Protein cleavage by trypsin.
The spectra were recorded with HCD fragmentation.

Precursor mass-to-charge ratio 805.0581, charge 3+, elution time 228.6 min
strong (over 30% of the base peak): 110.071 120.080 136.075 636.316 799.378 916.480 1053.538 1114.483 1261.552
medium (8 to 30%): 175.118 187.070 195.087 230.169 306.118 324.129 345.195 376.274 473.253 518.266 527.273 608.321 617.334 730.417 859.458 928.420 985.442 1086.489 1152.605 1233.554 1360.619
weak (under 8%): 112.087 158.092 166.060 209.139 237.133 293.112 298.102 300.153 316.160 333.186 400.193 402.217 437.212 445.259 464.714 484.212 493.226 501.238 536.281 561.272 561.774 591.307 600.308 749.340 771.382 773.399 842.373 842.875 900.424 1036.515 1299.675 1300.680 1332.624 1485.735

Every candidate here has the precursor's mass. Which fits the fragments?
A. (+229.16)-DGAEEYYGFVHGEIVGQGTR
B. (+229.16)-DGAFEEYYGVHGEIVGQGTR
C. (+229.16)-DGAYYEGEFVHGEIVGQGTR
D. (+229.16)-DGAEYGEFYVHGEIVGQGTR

Answer C: (+229.16)-DGAYYEGEFVHGEIVGQGTR. Looking at matched b and y ions, we get 19 for A, 17 for B, 24 for C and 17 for D.

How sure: firm
Fragment assignments: y9 at 916.480, H immonium at 110.071, b8 at 1114.483, F immonium at 120.080, y10 at 1053.538, b4 at 636.316, Y immonium at 136.075, b5 at 799.378, b9 at 1261.552, b7 at 985.442, b6 at 928.420, b3 at 473.253, y10^2 at 527.273, y1 at 175.118, y7 at 730.417, y5 at 518.266, y6 at 617.334, whole tag at 230.169, a8 at 1086.489, internal HG at 195.087, y8 at 859.458, internal HGE at 324.129, internal EG at 187.070, b10 at 1360.619, a9 at 1233.554, b1 at 345.195, y11 at 1152.605, internal HGE-18 at 306.118, a4 at 608.321, y1-17 at 158.092, a5 at 771.382, b13^2 isotope at 842.875, internal YE at 293.112, y3-17 at 316.160, a3 at 445.259, internal HGEI at 437.212, internal VH at 237.133, b2 at 402.217, y5-17 at 501.238, b13^2 at 842.373, a6 at 900.424, y10-17 at 1036.515, internal GEI at 300.153, y12 isotope at 1300.680, R-17 immonium at 112.087, b11^2 at 749.340, y3 at 333.186, a10 at 1332.624, internal VH-28 at 209.139, y14 at 1485.735, y6-17 at 600.308, y12 at 1299.675